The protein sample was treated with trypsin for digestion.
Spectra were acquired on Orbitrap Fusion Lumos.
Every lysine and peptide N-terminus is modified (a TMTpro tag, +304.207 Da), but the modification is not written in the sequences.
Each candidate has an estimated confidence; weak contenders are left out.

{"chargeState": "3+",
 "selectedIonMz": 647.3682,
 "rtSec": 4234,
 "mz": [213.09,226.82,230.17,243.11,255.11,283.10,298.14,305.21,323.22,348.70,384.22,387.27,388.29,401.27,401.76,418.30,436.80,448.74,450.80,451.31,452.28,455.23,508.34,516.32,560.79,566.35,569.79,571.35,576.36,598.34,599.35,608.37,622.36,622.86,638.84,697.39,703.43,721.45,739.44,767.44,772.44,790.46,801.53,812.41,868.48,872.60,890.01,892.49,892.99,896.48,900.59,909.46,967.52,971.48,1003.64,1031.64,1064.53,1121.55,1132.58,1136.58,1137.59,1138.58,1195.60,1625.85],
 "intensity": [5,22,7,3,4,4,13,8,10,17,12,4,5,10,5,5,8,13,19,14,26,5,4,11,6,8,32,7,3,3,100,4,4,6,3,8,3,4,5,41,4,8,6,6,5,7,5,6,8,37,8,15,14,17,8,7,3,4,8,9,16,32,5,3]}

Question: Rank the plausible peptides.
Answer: RGVLAVMPDMDK - 0.99

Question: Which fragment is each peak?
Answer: 305.21 (whole tag) | 401.27 (b5^2) | 450.80 (b6^2) | 451.31 (y1) | 455.23 (y5^2) | 516.32 (b7^2) | 566.35 (y2) | 622.36 (b9^2) | 622.86 (b9^2 M+1) | 697.39 (y3) | 801.53 (b5) | 812.41 (y4) | 872.60 (a6) | 900.59 (b6) | 909.46 (y5) | 1003.64 (a7) | 1031.64 (b7)

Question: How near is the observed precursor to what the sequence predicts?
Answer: Calculation gives m/z 647.3699, hence an error of -2.7 ppm.

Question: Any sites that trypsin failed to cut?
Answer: Yes, 1: after R1.

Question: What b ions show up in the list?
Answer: b5, b6, b7 and b9.